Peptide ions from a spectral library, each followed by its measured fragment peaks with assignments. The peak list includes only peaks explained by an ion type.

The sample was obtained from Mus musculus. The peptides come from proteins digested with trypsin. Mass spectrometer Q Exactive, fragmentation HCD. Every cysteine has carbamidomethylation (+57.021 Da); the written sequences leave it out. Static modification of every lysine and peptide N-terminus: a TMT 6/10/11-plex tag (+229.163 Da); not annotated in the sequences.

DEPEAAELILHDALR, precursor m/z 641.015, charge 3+
102.056 [353] Imm-E
110.072 [584] Imm-H
115.087 [111] int. AA-CO
143.082 [101] int. AA
158.093 [148] y1-NH3
175.119 [704] y1
199.108 [51] int. EP-CO
199.181 [166] int. LI-CO
201.087 [285] int. EA
215.139 [90] int. EL-CO
223.156 [53] int. LH-CO
227.103 [67] int. EP
227.176 [55] int. LI
230.170 [234] whole tag
243.134 [73] int. EL
251.151 [205] int. LH
253.093 [239] int. HD
271.177 [57] y2-NH3
272.124 [87] int. EAA
288.203 [118] y2
298.140 [69] int. PEA
306.167 [399] y5²⁺
324.130 [127] int. HDA
345.198 [320] b1
359.240 [985] y3
362.709 [100] y6²⁺
366.177 [94] int. LHD
437.215 [183] int. LHDA
446.245 [197] a2
457.241 [62] y4-NH3
474.240 [717] b2
474.268 [440] y4
571.292 [120] b3
611.327 [746] y5
672.338 [130] a4
700.336 [999] b4
724.411 [767] y6
743.378 [93] a5
771.373 [789] b5
837.495 [364] y7
842.410 [493] b6
943.455 [58] a7
950.579 [158] y8
971.453 [856] b7
1079.620 [62] y9
1084.539 [178] b8
Confidence: 99%

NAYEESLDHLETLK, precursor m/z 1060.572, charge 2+
110.072 [203] Imm-H
136.076 [57] Imm-Y
223.156 [41] int. HL-CO
225.098 [31] int. DH-CO
230.171 [999] whole tag
251.151 [56] int. HL
253.094 [35] int. DH
316.218 [166] a1
344.213 [645] b1
366.178 [31] int. LDH
376.276 [657] y1
387.256 [263] a2
415.251 [499] b2
453.212 [28] int. SLDH
489.361 [255] y2
550.320 [141] a3
578.315 [295] b3
590.408 [390] y3
644.804 [117] b9²⁺
679.363 [81] a4
701.345 [34] b10²⁺
701.440 [92] y4-H2O
707.356 [352] b4
719.451 [296] y4
765.868 [46] b11²⁺
807.385 [55] b12-H2O²⁺
808.404 [81] a5
832.535 [234] y5
836.401 [290] b5
895.436 [56] a6
905.420 [68] b6-H2O
923.433 [205] b6
969.594 [409] y6
1018.502 [53] b7-H2O
1036.517 [60] b7
1051.566 [44] p-H2O²⁺
1052.063 [82] p-NH3²⁺
1084.622 [90] y7
1134.517 [49] b8-NH3
1151.544 [412] b8
1260.609 [32] a9
1284.739 [52] y9
1288.604 [73] b9
1401.682 [32] b10
1413.777 [37] y10
Confidence: 99%